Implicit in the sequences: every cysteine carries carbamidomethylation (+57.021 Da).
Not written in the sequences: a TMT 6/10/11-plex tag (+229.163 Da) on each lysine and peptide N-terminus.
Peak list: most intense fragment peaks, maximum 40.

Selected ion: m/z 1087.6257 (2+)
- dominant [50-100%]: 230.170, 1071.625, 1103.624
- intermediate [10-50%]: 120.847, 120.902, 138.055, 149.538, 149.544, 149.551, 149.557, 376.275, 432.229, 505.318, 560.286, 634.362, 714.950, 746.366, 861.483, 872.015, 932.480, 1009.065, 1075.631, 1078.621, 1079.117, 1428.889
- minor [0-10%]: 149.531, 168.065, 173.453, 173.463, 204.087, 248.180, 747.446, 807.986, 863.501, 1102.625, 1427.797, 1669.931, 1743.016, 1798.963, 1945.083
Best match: SDQWKPLNLEEK (99%)
Molecular formula: C90[13C]12H163N20[15N]3O28; Precursor mass error: +0.8 ppm; Bond coverage: 9 of 11; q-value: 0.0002; Source protein: Eukaryotic translation initiation factor 4 gamma 1 (EIF4G1, Q04637); Position in protein: 598-609; Organism: Homo sapiens
Ion assignments: 230.170 intact tag | 376.275 y(1) | 432.229 b(2) | 505.318 y(2) | 560.286 b(3) | 634.362 y(3) | 714.950 y(8)++ | 746.366 b(4) | 747.446 y(4) | 807.986 y(9)++ | 861.483 y(5) | 863.501 y(10)-NH3++ | 872.015 y(10)++ | 1071.625 y(7) | 1075.631 a(5) | 1078.621 p-H2O++ | 1079.117 p-NH3++ | 1103.624 b(5) | 1427.797 b(8) | 1428.889 y(8) | 1669.931 b(10) | 1743.016 y(10) | 1798.963 b(11)

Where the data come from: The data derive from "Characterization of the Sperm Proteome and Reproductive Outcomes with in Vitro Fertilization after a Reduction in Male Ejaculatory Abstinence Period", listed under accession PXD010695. The biological material was derived from Homo sapiens. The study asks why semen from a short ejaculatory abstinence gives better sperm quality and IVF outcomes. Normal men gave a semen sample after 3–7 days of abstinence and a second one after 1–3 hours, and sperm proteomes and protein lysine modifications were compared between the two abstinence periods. Experimental condition: material: sperm from semen; clinical group: normal. Digest: trypsin. The mass spectrometer used was Orbitrap Fusion, with HCD as the fragmentation method.